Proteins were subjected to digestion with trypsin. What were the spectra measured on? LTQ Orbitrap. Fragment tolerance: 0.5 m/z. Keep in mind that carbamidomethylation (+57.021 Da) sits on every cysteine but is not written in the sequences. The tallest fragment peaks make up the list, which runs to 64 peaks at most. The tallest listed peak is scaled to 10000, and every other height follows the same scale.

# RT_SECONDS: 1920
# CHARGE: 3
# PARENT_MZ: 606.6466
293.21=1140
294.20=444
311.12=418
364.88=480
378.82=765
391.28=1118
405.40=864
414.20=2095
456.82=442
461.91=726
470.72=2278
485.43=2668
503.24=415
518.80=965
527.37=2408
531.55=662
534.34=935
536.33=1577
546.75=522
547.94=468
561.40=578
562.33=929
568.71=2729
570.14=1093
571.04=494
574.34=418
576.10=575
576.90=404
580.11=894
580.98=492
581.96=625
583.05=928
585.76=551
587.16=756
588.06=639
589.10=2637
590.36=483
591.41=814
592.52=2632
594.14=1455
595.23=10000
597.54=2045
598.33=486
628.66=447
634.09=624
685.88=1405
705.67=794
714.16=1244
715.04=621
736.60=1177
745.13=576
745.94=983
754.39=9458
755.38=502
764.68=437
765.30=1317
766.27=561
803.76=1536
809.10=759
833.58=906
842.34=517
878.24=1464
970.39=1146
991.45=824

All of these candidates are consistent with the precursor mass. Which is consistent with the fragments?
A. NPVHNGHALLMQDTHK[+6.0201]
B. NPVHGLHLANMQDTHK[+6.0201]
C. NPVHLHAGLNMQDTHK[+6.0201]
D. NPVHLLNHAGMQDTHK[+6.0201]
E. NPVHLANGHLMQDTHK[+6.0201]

A. Series b and y, matched ions: 20 for A, 14 for B, 15 for C, 13 for D and 18 for E.

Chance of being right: 99%
Identified fragments: 754.39 y13(2+); 568.71 y15(3+); 527.37 b10(2+); 470.72 b9(2+); 414.20 b8(2+); 536.33 y14(3+); 803.76 y14(2+); 878.24 y7; 685.88 y12(2+); 765.30 y6; 714.16 b13(2+); 391.28 y3; 562.33 b5; 833.58 b15(2+); 991.45 y8; 766.27 y6 M+1; 311.12 b3